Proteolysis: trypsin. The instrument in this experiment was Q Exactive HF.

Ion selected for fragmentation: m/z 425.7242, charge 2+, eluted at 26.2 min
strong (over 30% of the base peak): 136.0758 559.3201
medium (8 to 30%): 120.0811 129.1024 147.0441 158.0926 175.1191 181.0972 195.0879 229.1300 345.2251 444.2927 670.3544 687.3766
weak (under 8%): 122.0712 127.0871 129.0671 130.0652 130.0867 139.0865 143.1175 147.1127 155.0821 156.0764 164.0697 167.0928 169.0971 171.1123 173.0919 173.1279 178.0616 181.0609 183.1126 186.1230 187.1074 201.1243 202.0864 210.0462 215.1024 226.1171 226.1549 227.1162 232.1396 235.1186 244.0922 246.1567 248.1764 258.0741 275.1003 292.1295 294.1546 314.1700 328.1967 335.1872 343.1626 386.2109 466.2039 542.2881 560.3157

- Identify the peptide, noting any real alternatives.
  YQDVVAR
Confidence: 0.99

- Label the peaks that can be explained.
  * 175.12 = y1
* 246.16 = y2
* 345.23 = y3
* 444.29 = y4
* 559.32 = y5
* 687.38 = y6
* 292.13 = b2
* 158.09 = y1-NH3
* 229.13 = y2-NH3
* 328.20 = y3-NH3
* 542.29 = y5-NH3
* 670.35 = y6-NH3
* 335.19 = y6-H2O 2+
* 275.10 = b2-NH3
* 143.12 = internal VA-CO
* 171.11 = internal VA
* 187.11 = internal DV-CO
* 215.10 = internal DV
* 244.09 = internal QD
* 314.17 = internal DVV
* 343.16 = internal QDV
* 136.08 = imm(Y)

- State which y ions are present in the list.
  y1, y2, y3, y4, y5 and y6.

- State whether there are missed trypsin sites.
  Missed cleavages: none.